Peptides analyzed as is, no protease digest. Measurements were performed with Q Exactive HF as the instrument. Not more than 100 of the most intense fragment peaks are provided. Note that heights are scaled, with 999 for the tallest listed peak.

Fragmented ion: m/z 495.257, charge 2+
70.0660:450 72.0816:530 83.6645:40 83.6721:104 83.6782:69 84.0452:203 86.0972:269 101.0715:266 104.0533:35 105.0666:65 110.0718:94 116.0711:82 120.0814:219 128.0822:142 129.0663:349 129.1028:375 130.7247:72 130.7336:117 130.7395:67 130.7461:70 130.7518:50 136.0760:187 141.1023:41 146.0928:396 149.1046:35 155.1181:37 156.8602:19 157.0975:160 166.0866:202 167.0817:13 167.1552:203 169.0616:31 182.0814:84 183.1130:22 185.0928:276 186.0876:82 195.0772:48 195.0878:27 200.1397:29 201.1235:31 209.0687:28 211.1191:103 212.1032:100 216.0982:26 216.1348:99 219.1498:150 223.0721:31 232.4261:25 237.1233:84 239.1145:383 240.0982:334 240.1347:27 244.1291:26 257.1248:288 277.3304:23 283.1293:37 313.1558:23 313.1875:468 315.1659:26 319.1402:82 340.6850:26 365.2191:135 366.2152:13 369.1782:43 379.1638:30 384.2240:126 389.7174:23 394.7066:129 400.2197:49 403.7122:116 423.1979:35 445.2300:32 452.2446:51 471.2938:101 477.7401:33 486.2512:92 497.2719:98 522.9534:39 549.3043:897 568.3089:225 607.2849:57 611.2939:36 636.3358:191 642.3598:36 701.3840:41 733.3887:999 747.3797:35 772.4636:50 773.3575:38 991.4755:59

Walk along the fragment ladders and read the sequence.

Precursor (2+) at m/z 495.257: neutral mass 988.499 Da.

y ladder from the C-terminus, baseline water + proton = 19.018:
y1 166.0866: +147.0688 = F
y2 237.1233: +71.0367 = A
y3 365.2191: +128.0958 = K
y5 549.3043: +184.0852 = maybe P + S; order not shown
y6 636.3358: +87.0315 = S
y7 733.3887: +97.0529 = P
Taking the last y ion from MH+ leaves 256.12 = maybe Q + Q

So far the sequence reads <gap 256.12>PS<gap 184.0852>KAF, with masses in place of the unread parts.

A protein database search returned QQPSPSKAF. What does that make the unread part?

256.12: QQ, 256.117 by calculation
184.0852: PS, 184.085 by calculation
The peptide's calculated mass is 988.498 Da.

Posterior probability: 99%
Peak annotations:
  166.0866 y1
  237.1233 y2
  365.2191 y3
  549.3043 y5
  636.3358 y6
  733.3887 y7
  257.1248 b2
  239.1145 b2-H2O
  240.0982 b2-NH3
  423.1979 b4-H2O
  607.2849 b6-H2O
  403.7122 b8-H2O^2
  101.0715 a1
  486.2512 precursor-H2O^2
  157.0975 internal PS-CO
  167.0817 internal PS-H2O
  185.0928 internal PS
  200.1397 internal KA
  216.1348 internal SK
  313.1875 internal PSK
  369.1782 internal PSPS
  384.2240 internal PSKA
  400.2197 internal SPSK
  497.2719 internal PSPSK
  568.3089 internal PSPSKA
  70.0660 immonium P
  84.0452 immonium Q-NH3
  120.0814 immonium F